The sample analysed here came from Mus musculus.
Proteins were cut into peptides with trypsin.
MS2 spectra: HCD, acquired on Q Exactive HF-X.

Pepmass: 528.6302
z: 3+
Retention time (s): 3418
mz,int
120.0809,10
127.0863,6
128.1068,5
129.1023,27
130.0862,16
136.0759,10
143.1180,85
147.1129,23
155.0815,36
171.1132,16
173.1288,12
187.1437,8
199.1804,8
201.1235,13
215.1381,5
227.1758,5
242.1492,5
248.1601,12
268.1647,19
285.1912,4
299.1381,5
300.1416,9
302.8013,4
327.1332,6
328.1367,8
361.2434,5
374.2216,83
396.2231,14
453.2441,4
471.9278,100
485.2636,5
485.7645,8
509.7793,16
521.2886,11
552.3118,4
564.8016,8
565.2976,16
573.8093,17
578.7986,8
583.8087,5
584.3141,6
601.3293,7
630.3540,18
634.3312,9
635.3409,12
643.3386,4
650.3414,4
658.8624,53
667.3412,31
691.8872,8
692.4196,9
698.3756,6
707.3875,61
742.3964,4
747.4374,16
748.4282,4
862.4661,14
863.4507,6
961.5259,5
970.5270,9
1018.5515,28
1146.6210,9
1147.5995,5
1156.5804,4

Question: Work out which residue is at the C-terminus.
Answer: K (lysine).

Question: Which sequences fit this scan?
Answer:
* GIPGLQGVDTRELTK, high

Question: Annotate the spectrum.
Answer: 127.0863 PG-28 internal | 129.1023 y_1-18 | 130.0862 y_1-17 | 143.1180 a_2 | 147.1129 y_1 | 155.0815 PG internal | 171.1132 b_2 | 187.1437 LT-28 internal | 215.1381 LT internal | 242.1492 LQ internal | 248.1601 y_2 | 268.1647 b_3 | 361.2434 y_3 | 374.2216 y_6^2 | 396.2231 PGLQ internal | 453.2441 PGLQG internal | 471.9278 y_13^3 | 509.7793 y_9^2 | 552.3118 PGLQGV internal | 564.8016 y_10-18^2 | 565.2976 y_10-17^2 | 573.8093 y_10^2 | 630.3540 y_11^2 | 650.3414 y_12-17^2 | 658.8624 y_12^2 | 698.3756 y_13-18^2 | 707.3875 y_13^2 | 747.4374 y_6 | 862.4661 y_7 | 961.5259 y_8 | 1018.5515 y_9 | 1146.6210 y_10